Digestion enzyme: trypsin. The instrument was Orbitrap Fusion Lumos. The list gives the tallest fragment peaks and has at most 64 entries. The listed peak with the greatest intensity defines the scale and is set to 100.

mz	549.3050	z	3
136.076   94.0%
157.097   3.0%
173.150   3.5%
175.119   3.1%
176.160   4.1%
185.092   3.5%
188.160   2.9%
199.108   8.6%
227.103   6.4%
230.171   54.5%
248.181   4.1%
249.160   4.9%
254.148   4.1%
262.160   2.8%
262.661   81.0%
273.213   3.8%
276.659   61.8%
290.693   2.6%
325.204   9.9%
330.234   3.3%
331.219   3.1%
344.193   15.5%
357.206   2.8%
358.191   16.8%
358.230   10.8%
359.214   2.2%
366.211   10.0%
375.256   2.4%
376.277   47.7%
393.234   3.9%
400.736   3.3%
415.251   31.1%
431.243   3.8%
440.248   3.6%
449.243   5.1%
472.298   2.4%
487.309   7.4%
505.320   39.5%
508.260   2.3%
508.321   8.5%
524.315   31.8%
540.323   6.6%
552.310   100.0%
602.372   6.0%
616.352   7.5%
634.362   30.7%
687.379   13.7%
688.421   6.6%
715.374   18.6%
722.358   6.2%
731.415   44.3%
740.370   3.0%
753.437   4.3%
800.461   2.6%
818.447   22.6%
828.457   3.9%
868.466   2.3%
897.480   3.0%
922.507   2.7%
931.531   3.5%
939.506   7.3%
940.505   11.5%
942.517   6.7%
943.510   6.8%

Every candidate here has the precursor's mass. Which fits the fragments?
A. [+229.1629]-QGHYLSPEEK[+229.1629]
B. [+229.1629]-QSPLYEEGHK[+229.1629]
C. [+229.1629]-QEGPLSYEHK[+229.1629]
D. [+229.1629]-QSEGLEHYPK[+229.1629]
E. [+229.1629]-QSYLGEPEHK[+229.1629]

Candidate A: [+229.1629]-QGHYLSPEEK[+229.1629]. Count of matched b and y ions: 14 for A, 4 for B, 2 for C, 2 for D and 3 for E.

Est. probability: 0.99
Marked peaks: b3 = 552.310, imm(Y) = 136.076, b3(2+) = 276.659, cleaved tag = 230.171, y1 = 376.277, y4 = 731.415, y2 = 505.320, a3 = 524.315, b2 = 415.251, y3 = 634.362, y5 = 818.447, b4 = 715.374, b4(2+) = 358.191, a4 = 687.379, b1 = 358.230, y4(2+) = 366.211, int(PE-28) = 199.108, y3-18 = 616.352, y2-18 = 487.309, int(PE) = 227.103, b6-18(2+) = 449.243, b5 = 828.457, y6 = 931.531, int(SP) = 185.092, a1 = 330.234, int(SP-28) = 157.097, b6-18 = 897.480, y4-18(2+) = 357.206, a5 = 800.461